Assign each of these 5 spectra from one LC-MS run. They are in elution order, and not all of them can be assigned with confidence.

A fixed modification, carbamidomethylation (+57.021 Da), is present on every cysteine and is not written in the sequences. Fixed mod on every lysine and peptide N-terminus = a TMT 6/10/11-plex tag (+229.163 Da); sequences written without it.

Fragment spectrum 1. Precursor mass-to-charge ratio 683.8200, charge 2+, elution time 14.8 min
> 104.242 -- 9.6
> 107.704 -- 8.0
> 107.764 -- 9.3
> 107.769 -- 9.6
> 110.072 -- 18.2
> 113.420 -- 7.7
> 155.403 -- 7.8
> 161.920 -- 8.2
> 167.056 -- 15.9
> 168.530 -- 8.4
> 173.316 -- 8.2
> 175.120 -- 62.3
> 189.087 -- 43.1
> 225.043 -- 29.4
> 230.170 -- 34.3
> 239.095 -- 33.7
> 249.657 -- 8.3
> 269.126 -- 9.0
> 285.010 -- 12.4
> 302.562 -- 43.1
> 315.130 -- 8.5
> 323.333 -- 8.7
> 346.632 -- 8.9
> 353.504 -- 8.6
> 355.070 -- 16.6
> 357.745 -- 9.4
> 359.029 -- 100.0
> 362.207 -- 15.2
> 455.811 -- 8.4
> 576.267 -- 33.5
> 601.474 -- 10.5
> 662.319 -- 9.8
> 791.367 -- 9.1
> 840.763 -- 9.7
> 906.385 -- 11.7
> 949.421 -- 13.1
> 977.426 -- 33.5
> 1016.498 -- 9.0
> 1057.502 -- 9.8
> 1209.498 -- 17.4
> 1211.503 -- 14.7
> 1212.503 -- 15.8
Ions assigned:
175.120: y(1)
662.319: y(7)
791.367: y(8)
576.267: b(3)
906.385: b(7)
977.426: b(8)
362.207: a(1)
230.170: whole tag
Call: CGEESGGASQR (confidence 70%)

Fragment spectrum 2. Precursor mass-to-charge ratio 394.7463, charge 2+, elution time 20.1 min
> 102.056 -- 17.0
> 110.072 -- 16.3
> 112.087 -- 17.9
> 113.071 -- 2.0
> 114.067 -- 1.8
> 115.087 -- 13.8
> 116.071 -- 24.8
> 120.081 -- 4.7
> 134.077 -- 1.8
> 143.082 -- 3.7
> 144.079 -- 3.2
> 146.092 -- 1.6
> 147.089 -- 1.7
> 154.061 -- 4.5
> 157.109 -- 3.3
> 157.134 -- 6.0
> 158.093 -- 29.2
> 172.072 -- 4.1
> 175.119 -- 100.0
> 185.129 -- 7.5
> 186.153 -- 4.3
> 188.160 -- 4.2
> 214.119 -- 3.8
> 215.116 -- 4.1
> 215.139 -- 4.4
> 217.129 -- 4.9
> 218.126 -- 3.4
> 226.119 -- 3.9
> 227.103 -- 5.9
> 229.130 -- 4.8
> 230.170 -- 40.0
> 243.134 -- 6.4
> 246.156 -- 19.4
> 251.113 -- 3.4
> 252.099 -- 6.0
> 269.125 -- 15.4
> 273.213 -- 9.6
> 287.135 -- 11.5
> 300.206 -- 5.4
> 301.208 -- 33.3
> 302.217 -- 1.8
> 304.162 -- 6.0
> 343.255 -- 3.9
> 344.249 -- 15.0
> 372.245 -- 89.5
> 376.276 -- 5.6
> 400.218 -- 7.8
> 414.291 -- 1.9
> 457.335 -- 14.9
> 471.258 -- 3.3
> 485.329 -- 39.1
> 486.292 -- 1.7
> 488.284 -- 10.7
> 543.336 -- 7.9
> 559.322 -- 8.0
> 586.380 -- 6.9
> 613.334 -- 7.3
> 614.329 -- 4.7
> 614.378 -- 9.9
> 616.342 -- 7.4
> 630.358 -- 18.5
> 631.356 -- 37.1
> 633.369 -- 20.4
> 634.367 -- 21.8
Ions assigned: none made
Call: none found

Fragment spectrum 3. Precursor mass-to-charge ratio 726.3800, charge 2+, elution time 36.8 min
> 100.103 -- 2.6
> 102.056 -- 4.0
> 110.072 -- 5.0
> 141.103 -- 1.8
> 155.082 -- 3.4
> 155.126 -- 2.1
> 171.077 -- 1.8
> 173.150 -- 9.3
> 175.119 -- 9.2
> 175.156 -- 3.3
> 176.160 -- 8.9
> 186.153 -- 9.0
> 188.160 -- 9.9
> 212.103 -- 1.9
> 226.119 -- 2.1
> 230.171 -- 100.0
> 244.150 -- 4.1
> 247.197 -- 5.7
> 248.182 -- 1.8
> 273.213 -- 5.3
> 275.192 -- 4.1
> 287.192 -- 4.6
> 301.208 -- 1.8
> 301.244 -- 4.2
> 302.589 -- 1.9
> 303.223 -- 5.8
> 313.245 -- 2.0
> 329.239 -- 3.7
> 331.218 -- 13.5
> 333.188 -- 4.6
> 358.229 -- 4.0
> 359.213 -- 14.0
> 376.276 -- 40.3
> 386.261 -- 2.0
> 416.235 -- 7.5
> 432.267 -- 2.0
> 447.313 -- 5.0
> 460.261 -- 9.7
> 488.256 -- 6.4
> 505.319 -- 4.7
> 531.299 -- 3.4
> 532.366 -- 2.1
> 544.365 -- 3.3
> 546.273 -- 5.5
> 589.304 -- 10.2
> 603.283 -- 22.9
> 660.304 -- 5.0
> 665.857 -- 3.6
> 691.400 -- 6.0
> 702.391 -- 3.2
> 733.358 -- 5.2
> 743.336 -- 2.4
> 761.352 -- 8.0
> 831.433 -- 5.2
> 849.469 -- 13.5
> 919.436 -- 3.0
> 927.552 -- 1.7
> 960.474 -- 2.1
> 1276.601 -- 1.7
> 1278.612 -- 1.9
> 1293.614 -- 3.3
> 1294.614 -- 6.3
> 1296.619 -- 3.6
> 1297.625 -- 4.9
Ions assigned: none made
Call: unassigned

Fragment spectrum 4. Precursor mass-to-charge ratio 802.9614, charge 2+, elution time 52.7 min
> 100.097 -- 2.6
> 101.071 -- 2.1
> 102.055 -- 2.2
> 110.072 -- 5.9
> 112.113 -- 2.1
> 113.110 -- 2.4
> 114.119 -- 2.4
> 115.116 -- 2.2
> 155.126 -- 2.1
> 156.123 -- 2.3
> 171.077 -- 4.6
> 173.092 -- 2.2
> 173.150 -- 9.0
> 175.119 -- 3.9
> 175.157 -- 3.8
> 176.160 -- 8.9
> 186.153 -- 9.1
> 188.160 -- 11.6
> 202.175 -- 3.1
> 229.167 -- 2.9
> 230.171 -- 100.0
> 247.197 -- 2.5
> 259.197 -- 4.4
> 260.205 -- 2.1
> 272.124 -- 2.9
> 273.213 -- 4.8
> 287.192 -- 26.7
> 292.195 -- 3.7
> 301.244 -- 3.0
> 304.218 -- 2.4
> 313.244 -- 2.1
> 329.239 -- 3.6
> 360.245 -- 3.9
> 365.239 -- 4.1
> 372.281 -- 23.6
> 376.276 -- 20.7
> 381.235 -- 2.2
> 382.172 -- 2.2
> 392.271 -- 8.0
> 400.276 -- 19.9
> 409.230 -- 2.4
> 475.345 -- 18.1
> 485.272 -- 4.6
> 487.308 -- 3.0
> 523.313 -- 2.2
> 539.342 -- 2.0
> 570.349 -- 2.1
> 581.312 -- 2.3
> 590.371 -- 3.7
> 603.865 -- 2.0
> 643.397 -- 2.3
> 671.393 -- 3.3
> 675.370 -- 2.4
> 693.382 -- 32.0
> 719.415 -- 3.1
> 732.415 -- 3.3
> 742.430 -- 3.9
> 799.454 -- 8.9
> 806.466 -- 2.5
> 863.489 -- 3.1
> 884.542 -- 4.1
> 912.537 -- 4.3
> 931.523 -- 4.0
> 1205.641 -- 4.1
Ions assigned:
175.119: y(1)
742.430: y(6)
799.454: y(7)
1205.641: y(11)
400.276: b(2)
487.308: b(3)
806.466: b(6)
863.489: b(7)
273.213: a(1)
372.281: a(2)
230.171: whole tag
Call: AVSFTAGLSRNPR (confidence 45%)

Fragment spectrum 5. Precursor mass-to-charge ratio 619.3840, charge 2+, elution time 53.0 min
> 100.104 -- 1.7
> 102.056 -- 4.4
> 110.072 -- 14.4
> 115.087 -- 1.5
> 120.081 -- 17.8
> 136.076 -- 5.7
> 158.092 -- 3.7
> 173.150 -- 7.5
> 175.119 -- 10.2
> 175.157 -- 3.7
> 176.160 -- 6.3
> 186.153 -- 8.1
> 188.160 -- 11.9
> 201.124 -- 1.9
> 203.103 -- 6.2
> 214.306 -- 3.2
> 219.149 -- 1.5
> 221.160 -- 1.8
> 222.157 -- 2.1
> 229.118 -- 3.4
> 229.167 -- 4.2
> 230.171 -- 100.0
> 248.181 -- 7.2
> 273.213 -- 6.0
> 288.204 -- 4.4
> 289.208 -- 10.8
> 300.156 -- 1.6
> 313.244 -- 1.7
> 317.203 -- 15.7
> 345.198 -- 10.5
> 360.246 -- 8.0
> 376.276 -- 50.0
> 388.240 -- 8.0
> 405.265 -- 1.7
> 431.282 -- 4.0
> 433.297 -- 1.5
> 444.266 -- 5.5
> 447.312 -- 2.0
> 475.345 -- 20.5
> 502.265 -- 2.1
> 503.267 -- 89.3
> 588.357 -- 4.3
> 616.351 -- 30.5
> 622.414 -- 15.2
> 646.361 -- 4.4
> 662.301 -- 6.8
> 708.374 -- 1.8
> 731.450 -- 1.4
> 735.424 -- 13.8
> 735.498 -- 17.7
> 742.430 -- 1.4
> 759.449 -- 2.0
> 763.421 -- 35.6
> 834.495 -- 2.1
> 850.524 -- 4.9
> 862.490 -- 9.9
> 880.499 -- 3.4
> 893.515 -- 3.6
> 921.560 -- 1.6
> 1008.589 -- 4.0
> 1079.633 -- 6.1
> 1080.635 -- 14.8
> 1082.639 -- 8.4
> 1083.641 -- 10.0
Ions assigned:
376.276: y(1)
475.345: y(2)
622.414: y(3)
735.498: y(4)
850.524: y(5)
388.240: b(2)
503.267: b(3)
616.351: b(4)
763.421: b(5)
862.490: b(6)
360.246: a(2)
588.357: a(4)
735.424: a(5)
834.495: a(6)
201.124: internal DL-CO
229.118: internal DL
120.081: F immonium
230.171: whole tag
Call: TGDLFVK (confidence 50%); DSALFVK (confidence 15%)
More than one sequence is compatible with the scan.

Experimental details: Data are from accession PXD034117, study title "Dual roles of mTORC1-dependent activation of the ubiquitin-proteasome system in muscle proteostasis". Sample: Mus musculus. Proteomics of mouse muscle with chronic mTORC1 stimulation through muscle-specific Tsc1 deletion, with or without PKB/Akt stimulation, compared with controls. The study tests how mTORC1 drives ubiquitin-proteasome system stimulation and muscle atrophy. Experimental condition: material: skeletal muscle. enzyme=trypsin. Instrument: Q Exactive HF.